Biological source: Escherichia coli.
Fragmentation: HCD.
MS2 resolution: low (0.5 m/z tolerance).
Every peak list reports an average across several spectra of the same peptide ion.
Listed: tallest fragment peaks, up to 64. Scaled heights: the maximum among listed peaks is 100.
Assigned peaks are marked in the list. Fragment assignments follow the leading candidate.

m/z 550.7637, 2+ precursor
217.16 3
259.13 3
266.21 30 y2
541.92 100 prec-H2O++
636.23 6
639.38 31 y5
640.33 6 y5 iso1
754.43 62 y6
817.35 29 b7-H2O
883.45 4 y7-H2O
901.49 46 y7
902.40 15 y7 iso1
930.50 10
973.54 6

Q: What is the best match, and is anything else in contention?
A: QAFDDEEL(+6)K
Confidence: 99%

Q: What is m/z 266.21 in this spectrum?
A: Ion: y2. m/z: 266.21. Corresponds to the last 2 residues (LK), charge 1+.

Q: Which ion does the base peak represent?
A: Identity of m/z 541.92: prec-H2O++ - the whole peptide after loss of water.

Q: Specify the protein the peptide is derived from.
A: Threonine synthase (thrC, P00934), residues 195 to 203.

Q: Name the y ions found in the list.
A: y2, y5, y6 and y7.